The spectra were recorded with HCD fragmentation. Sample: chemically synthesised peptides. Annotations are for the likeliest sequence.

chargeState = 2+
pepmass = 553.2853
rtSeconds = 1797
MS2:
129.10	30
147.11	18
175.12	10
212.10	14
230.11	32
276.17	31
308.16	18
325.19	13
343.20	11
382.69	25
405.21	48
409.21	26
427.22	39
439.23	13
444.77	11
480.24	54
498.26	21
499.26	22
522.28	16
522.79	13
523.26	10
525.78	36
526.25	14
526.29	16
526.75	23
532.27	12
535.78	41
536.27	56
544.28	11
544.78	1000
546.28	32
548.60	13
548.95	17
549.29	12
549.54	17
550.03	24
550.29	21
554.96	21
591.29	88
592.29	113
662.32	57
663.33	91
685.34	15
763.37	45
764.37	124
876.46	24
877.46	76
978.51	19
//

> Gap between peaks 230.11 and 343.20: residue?
The spacing comes out at 113.09. That corresponds to leucine or isoleucine (L/I), residue mass 113.08.

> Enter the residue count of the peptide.
Length: 9 residues.

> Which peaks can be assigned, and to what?
  175.12 y(1)
  276.17 y(2)
  405.21 y(3)
  591.29 y(4)
  662.32 y(5)
  763.37 y(6)
  876.46 y(7)
  230.11 b(2)
  343.20 b(3)
  212.10 b(2)-H2O
  325.19 b(3)-H2O
  427.22 b(4)-NH3
  498.26 b(5)-NH3
  544.28 p-H2O^2+

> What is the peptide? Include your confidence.
QTITAWETR
Confidence in the match: high, 99%